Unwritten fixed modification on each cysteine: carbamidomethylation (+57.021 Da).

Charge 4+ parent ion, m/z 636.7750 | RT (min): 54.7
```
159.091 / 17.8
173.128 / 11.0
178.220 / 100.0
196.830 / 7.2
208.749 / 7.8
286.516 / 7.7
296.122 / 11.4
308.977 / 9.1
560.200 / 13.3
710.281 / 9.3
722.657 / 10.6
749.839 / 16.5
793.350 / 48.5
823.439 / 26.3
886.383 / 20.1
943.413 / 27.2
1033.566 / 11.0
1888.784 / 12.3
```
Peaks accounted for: y(10)++ (749.839) | y(11)++ +S (793.350) | y(12)++ +W (886.383) | y(13)++ +N (943.413) | b(5) (560.200) | immonium W (159.091)
Rank 1: MDDPTVNWSNERYEECK(gg)EK - moderate or MDDPTVNWSNERYEECKEK(gg) - very weak
Same sequence; the site is what is uncertain.
Measured neutral mass: 2543.071 Da

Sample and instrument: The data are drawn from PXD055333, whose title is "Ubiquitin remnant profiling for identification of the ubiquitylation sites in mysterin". Organism of origin: Homo sapiens. Conditions of this sample: strain: HEK293T; material: cells; genotype: mysterin ATPase mutant (K2426A/K2775A) overexpression; extract: K-ε-GG ubiquitin remnant peptide enrichment. Proteolytic enzyme: trypsin. Spectra from Orbitrap Fusion Lumos, fragmentation method HCD.